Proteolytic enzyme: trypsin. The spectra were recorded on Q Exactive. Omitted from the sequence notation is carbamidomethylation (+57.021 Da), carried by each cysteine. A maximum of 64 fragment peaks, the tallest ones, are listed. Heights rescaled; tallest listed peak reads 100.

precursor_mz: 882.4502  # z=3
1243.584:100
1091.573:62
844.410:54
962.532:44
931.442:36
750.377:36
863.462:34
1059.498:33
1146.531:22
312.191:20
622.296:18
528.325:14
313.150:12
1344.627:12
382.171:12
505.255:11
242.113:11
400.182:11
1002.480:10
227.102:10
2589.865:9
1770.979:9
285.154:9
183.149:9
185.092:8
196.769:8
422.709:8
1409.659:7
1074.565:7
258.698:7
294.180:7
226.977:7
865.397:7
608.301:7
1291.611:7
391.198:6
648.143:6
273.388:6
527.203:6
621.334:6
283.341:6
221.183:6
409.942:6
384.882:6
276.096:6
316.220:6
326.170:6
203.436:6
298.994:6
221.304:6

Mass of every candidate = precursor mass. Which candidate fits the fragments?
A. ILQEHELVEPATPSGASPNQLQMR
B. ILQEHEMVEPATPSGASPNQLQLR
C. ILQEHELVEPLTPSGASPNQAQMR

The answer is ILQEHELVEPLTPSGASPNQAQMR, option C. Match counts for b and y ions: 5 for A, 2 for B and 15 for C.

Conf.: 99%
Fragment annotation:
ion	m/z
int PS	185.092
int EP	227.102
int PSG	242.113
int PLT-H2O	294.180
int PLT	312.191
int PSGA	313.150
int VEP	326.170
int PSGAS	400.182
y7 2+	422.709
y4	505.255
b5	621.334
y12 2+	622.296
b6	750.377
y7	844.410
b7	863.462
y8	931.442
b8	962.532
y9	1002.480
y10	1059.498
b9	1091.573
y11	1146.531
y12	1243.584
y13	1344.627